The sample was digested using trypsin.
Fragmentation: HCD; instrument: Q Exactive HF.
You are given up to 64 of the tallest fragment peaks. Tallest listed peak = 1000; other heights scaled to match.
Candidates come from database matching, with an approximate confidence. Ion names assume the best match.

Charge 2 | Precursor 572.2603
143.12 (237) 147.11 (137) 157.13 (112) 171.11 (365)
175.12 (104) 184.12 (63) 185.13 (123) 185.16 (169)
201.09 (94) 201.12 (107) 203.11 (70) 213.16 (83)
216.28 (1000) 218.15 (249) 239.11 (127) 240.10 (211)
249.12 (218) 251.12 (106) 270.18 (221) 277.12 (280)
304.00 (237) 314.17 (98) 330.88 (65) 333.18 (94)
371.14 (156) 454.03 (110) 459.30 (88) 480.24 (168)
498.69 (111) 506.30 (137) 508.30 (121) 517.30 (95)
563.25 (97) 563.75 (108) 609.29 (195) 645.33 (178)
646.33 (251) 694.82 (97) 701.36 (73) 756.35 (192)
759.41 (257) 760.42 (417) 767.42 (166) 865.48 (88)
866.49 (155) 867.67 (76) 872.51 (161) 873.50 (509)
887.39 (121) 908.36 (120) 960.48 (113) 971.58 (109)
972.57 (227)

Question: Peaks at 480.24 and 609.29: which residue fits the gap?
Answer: Measured gap 129.05 versus residue mass 129.04: a match to glutamate (E).

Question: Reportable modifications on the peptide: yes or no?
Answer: No, there is none to report.

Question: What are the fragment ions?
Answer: 147.11 y1; 218.15 y2; 333.18 y3; 480.24 y4; 609.29 y5; 756.35 y6; 887.39 y7; 201.12 y2-NH3; 239.11 b2-H2O; 240.10 b2-NH3; 371.14 b3-NH3; 908.36 b7-H2O; 563.25 precursor-H2O 2+; 563.75 precursor-H2O 2+ iso1

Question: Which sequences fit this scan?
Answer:
  QQMFEFDAK 0.99

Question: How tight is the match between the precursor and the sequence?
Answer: The m/z should be 572.2606 in theory, so the error is -0.5 ppm.

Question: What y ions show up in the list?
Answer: y1, y2, y3, y4, y5, y6 and y7.